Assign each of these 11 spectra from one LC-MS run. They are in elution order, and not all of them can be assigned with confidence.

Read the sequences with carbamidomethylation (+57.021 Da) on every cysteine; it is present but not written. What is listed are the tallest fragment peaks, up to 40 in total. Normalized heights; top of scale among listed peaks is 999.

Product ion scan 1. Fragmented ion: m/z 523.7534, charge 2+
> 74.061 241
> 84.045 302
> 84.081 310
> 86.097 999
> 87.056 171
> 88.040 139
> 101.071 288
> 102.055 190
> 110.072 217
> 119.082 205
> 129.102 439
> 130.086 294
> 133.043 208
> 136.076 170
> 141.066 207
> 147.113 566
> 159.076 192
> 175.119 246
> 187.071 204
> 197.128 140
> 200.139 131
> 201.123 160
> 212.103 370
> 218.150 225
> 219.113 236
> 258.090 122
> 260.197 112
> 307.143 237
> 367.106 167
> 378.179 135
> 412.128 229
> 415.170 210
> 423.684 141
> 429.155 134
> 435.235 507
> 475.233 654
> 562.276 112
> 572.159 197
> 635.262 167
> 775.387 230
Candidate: ADEENEVLK
Estimated confidence: 90%
Elemental formula: C43H71N11O19; Matched intensity: 38%; Backbone bonds with an ion: 3 of 8; Precursor neutral mass: 1045.492 Da
Peak labels: y1 147.11, y2 260.20, b2 187.07, y1-18 129.10, y1-17 130.09, a2 159.08, Imm-E-18 84.05, Imm-K-17 84.08, Imm-L/I 86.10, Imm-N 87.06, Imm-D 88.04, Imm-E 102.06

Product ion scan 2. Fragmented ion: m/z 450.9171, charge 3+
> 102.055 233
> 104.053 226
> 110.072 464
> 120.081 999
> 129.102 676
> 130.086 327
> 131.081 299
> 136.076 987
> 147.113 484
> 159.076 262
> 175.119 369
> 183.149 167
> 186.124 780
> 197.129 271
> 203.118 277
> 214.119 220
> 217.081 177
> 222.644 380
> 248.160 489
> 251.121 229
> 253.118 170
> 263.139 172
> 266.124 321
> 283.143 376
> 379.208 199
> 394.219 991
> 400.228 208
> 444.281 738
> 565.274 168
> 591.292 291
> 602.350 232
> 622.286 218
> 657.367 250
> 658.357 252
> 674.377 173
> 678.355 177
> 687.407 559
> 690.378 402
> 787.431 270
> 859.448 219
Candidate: LGAHLGEASAPVTK
Estimated confidence: 99%
Elemental formula: C59H99N17O19; Matched intensity: 34%; Backbone bonds with an ion: 7 of 13; Precursor neutral mass: 1349.729 Da
Peak labels: y1 147.11, y2 248.16, y4 444.28, y4^2 222.64, y6 602.35, y9 859.45, b4 379.21, b7 678.36, y1-18 129.10, y1-17 130.09, internal-GAH 266.12, Imm-E 102.06, Imm-H 110.07

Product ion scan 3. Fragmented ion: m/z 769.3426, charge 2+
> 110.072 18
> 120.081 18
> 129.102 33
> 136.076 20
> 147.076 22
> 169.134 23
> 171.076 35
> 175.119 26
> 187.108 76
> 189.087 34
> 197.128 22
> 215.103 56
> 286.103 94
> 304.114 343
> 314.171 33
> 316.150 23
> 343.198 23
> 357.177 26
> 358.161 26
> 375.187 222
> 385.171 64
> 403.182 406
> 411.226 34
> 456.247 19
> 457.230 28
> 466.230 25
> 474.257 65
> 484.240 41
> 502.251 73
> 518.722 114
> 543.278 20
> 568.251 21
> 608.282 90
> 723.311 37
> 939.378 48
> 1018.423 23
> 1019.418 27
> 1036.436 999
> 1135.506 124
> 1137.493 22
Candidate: STDVVPSEDSMQSR
Estimated confidence: 99%
Elemental formula: C60H100N18O27S; Matched intensity: 91%; Backbone bonds with an ion: 8 of 13; Precursor neutral mass: 1536.671 Da
Peak labels: y1 175.12, y5 608.28, y6 723.31, y8 939.38, y9 1036.44, y9^2 518.72, y10 1135.51, y10^2 568.25, b2 189.09, b3 304.11, b4 403.18, b5 502.25, y9-18 1018.42, y9-17 1019.42, b2-18 171.08, b3-18 286.10, b4-18 385.17, b5-18 484.24, a4 375.19, a5 474.26, internal-VP-28 169.13, internal-DV-28 187.11, internal-VP 197.13, internal-DV 215.10, internal-DVV 314.17, internal-TDV 316.15, internal-DVVP 411.23

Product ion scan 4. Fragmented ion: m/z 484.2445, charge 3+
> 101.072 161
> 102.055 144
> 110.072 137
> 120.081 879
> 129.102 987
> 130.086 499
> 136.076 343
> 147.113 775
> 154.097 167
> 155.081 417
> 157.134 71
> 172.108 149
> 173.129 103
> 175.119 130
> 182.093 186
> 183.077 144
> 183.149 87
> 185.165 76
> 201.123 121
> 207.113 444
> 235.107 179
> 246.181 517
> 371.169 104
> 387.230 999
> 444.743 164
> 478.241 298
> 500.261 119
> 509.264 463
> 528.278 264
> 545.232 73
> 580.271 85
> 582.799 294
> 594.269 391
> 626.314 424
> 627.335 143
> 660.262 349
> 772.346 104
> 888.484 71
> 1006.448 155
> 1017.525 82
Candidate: QASFEDIREEVK
Estimated confidence: 99%
Elemental formula: C62H99N17O23; Matched intensity: 80%; Backbone bonds with an ion: 7 of 11; Precursor neutral mass: 1449.712 Da
Peak labels: y1 147.11, y2 246.18, y6^2 387.23, y7 888.48, y7^2 444.74, y8 1017.53, y8^2 509.26, y9^2 582.80, y10^2 626.31, y1-18 129.10, y1-17 130.09, y8-18^2 500.26, b2-18 182.09, b2-17 183.08, b5-18 545.23, b6-18 660.26, b10-18^2 594.27, a1 101.07, a2 172.11, parent-18^3 478.24, internal-SF-28 207.11, internal-SF 235.11, internal-IREE 528.28, Imm-E 102.06, Imm-F 120.08

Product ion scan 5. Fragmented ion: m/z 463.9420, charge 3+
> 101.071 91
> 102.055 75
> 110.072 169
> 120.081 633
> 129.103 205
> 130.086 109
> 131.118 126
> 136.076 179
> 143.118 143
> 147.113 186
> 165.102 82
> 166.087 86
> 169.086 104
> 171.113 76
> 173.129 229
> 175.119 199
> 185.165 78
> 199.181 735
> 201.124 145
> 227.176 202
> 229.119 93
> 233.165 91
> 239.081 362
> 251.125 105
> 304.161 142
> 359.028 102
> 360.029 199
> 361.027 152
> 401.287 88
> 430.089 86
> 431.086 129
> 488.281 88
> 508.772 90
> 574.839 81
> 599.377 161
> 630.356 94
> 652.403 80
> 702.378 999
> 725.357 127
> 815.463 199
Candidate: LQGELHIPEIIK
Estimated confidence: 90%
Elemental formula: C64H108N16O18; Matched intensity: 16%; Backbone bonds with an ion: 3 of 11; Precursor neutral mass: 1388.804 Da
Peak labels: y1 147.11, y5 599.38, y10^2 574.84, y1-18 129.10, y1-17 130.09, y11-17^2 630.36, Imm-Q 101.07, Imm-E 102.06, Imm-H 110.07

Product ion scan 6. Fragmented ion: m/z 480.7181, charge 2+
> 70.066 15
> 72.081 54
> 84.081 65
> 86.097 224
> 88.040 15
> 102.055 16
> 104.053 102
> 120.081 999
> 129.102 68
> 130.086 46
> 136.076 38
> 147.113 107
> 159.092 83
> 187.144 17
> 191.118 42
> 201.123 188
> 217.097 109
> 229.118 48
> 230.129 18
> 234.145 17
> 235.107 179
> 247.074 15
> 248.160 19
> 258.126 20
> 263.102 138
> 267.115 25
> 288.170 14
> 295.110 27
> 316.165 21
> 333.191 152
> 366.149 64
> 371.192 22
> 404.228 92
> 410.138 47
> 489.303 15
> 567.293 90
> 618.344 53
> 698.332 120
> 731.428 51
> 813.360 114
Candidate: FDMYAWK
Estimated confidence: 99%
Elemental formula: C47H61N9O11S; Matched intensity: 75%; Backbone bonds with an ion: 6 of 6; Precursor neutral mass: 959.422 Da
Peak labels: y1 147.11, y2 333.19, y3 404.23, y4 567.29, y5 698.33, y6 813.36, b2 263.10, y1-18 129.10, y1-17 130.09, y2-17 316.17, a2 235.11, a3 366.15, internal-AW-28 230.13, internal-DM 247.07, internal-AW 258.13, internal-MY-28 267.12, internal-MY 295.11, internal-DMY 410.14, Imm-K-17 84.08, Imm-D 88.04, Imm-M 104.05, Imm-F 120.08, Imm-Y 136.08, Imm-W 159.09

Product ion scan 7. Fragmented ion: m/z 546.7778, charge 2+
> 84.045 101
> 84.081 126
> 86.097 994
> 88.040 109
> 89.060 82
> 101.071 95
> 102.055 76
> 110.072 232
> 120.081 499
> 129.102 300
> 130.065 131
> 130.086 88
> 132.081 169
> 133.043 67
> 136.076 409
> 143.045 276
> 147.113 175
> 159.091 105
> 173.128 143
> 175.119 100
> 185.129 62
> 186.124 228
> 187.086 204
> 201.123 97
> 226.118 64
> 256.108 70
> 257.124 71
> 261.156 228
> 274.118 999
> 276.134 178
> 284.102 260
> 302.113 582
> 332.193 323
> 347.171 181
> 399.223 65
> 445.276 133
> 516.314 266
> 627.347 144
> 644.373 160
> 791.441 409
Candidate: DWFQAIANK
Estimated confidence: 99%
Elemental formula: C51H73N13O14; Matched intensity: 72%; Backbone bonds with an ion: 7 of 8; Precursor neutral mass: 1091.541 Da
Peak labels: y1 147.11, y2 261.16, y3 332.19, y4 445.28, y5 516.31, y6 644.37, y7 791.44, b2 302.11, y1-18 129.10, y1-17 130.09, y6-17 627.35, b2-18 284.10, a1 88.04, a2 274.12, internal-AI 185.13, internal-FQ 276.13, internal-FQA 347.17, Imm-Q-17 84.05, Imm-K-17 84.08, Imm-L/I 86.10, Imm-Q 101.07, Imm-F 120.08, Imm-W 159.09

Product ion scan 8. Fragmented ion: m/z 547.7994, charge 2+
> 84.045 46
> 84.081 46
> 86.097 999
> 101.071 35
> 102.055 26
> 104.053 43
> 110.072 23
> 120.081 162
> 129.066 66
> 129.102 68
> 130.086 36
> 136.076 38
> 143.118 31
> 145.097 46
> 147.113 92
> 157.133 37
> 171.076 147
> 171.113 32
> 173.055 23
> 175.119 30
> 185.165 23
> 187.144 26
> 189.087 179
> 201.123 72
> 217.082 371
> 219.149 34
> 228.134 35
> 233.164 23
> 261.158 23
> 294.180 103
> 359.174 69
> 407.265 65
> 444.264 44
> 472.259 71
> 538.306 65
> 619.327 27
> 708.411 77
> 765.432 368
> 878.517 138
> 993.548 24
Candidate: TDIGGIMLFK
Estimated confidence: 99%
Elemental formula: C50H83N11O14S; Matched intensity: 79%; Backbone bonds with an ion: 8 of 9; Precursor neutral mass: 1093.584 Da
Peak labels: y1 147.11, y2 294.18, y3 407.27, y4 538.31, y6 708.41, y7 765.43, y8 878.52, y9 993.55, b2 217.08, y1-18 129.10, y1-17 130.09, a2 189.09, internal-IG-28 143.12, internal-IG 171.11, internal-IGG 228.13, internal-LF-28 233.16, internal-LF 261.16, internal-GGIM 359.17, Imm-K-17 84.08, Imm-L/I 86.10, Imm-M 104.05, Imm-F 120.08

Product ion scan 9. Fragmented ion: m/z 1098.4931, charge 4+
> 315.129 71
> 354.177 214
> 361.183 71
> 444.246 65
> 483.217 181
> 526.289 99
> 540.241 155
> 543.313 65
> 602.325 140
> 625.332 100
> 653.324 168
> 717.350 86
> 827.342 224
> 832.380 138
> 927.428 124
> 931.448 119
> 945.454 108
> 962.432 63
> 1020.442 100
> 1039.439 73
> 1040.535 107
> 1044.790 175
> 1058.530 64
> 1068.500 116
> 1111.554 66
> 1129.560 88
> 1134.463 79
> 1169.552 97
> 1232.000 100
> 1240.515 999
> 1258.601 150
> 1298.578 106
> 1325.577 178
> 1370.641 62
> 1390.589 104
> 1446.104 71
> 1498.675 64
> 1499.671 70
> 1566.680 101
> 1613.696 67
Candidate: no confident match
Precursor neutral mass: 4389.943 Da

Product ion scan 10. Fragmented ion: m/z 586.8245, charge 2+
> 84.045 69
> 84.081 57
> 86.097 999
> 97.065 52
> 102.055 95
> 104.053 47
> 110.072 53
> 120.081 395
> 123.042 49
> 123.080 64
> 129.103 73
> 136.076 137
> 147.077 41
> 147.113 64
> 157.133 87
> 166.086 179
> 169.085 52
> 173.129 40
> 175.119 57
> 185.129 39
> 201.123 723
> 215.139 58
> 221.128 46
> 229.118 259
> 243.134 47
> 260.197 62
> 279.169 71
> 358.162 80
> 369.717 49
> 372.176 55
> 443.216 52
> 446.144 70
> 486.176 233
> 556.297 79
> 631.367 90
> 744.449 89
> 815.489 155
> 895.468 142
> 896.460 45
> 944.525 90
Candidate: DLEAIEEILK
Estimated confidence: 99%
Elemental formula: C52H89N11O19; Matched intensity: 63%; Backbone bonds with an ion: 6 of 9; Precursor neutral mass: 1171.634 Da
Peak labels: y1 147.11, y2 260.20, y5 631.37, y6 744.45, y7 815.49, y8 944.53, b2 229.12, b3 358.16, y1-18 129.10, a2 201.12, internal-AI-28 157.13, internal-AI 185.13, internal-LE-28 215.14, internal-LE 243.13, internal-IEE 372.18, internal-EAIE 443.22, Imm-E-18 84.05, Imm-K-17 84.08, Imm-L/I 86.10, Imm-E 102.06

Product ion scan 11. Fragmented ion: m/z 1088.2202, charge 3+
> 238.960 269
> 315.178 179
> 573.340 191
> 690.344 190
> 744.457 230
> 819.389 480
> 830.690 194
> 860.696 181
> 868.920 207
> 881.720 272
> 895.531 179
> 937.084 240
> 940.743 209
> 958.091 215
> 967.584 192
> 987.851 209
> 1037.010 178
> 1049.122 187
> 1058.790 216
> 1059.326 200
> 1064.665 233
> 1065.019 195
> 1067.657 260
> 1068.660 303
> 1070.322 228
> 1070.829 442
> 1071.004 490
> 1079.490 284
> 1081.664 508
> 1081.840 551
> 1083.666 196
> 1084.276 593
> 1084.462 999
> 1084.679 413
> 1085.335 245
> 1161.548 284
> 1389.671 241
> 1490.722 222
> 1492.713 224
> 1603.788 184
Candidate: QFALIGAATDTQSLLELTDLDNIENSNLSR
Estimated confidence: 60%
Other candidates: none of these [40%]
Precursor neutral mass: 3261.639 Da
Peak labels: y6 690.34, y7 819.39, y10 1161.55, y12 1389.67, y13 1490.72, y14 1603.79, b5 573.34

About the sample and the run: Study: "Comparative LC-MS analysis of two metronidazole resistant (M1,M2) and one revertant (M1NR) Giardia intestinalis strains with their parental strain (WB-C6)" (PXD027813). Source organism: Giardia lamblia ATCC 50803. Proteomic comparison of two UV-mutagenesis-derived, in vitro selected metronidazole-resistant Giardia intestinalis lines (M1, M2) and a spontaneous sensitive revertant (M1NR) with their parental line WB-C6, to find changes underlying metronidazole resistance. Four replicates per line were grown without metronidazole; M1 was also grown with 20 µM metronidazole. Trophozoites grown to 80% confluence in TYI-S-33, PBS-washed pellets lysed in octyl glucopyranoside/6 M urea, reduced, alkylated, on-filter trypsin digest; label-free 150 min C18 reversed-phase gradient on Q Exactive Plus Orbitrap. Experimental condition: material: trophozoite cells; medium: TYI-S-33; strain: WB-C6; genotype: parental, metronidazole sensitive. Digested with trypsin. Spectra from Q Exactive Plus, fragmentation method HCD.